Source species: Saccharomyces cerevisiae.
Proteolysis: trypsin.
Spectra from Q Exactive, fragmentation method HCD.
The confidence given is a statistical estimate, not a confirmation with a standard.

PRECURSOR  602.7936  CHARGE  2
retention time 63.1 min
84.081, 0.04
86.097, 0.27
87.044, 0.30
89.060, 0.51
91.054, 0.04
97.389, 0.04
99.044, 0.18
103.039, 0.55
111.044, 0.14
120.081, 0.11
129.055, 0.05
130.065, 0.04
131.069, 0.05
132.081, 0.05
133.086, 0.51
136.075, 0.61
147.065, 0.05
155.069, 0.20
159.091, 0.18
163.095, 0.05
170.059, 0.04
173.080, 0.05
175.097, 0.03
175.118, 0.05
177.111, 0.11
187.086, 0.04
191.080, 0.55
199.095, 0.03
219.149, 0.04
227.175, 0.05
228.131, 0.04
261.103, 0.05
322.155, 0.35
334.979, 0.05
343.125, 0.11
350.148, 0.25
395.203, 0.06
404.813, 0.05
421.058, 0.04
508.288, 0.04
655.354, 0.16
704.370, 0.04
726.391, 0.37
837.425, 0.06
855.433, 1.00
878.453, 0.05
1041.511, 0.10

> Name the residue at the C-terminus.
R, arginine.

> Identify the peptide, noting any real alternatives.
1. YWEAFLGYR (99%)

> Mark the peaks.
| m/z | ion |
|---|---|
| 175.118 | y1 |
| 395.203 | y3 |
| 508.288 | y4 |
| 655.354 | y5 |
| 726.391 | y6 |
| 855.433 | y7 |
| 1041.511 | y8 |
| 350.148 | b2 |
| 837.425 | y7-H2O |
| 322.155 | a2 |
| 86.097 | immonium L/I |
| 120.081 | immonium F |
| 136.075 | immonium Y |
| 159.091 | immonium W |

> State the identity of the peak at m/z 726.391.
mz=726.391; ion=y6; description=the last 6 residues (AFLGYR), charge 1+

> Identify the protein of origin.
N-terminal acetyltransferase A complex subunit NAT1 (NAT1, P12945), residues 151 to 159.

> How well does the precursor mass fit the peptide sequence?
The theoretical value, m/z 602.7929, yields a relative error of +1.1 ppm.

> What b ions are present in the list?
b2.